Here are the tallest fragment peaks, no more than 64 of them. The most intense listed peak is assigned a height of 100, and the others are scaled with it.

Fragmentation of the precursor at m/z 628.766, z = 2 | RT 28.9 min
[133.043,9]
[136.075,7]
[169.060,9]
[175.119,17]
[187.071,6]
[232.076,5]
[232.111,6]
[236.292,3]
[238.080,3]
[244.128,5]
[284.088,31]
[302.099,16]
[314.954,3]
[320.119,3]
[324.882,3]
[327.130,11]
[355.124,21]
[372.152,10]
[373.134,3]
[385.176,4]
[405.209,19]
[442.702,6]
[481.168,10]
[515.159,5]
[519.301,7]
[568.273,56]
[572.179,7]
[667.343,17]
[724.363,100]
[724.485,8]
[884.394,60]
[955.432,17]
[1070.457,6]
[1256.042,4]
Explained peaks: y1 175.119; y3 405.209; y4 568.273; y5 667.343; y6 724.363; y7 884.394; y7++ 442.702; y8 955.432; y9 1070.457; b2 187.071; b3 302.099; b4 373.134; b2-H2O 169.060; b3-H2O 284.088; b4-H2O 355.124; b5-H2O 515.159; b6-H2O 572.179; int AC(+57.02) 232.076; Imm-C(cam) 133.043; Imm-Y 136.075
Match: EGDAC(+57.02)GVYTER, probability 99%
Modifications: carbamidomethylation on C5
Calculated mass: 1255.5139 Da
Share of listed intensity explained: 84%
Cleavages seen: 8 of 10
Protein: Insulin-like growth factor-binding protein 3 (Igfbp3, P47878)
Measured neutral mass: 1255.517 Da

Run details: The sample material stems from Mus musculus. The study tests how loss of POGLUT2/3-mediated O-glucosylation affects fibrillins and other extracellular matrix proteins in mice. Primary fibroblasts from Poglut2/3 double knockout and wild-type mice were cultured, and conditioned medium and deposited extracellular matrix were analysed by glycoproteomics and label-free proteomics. enzyme=trypsin. Spectra were acquired by HCD fragmentation; the instrument was Q Exactive.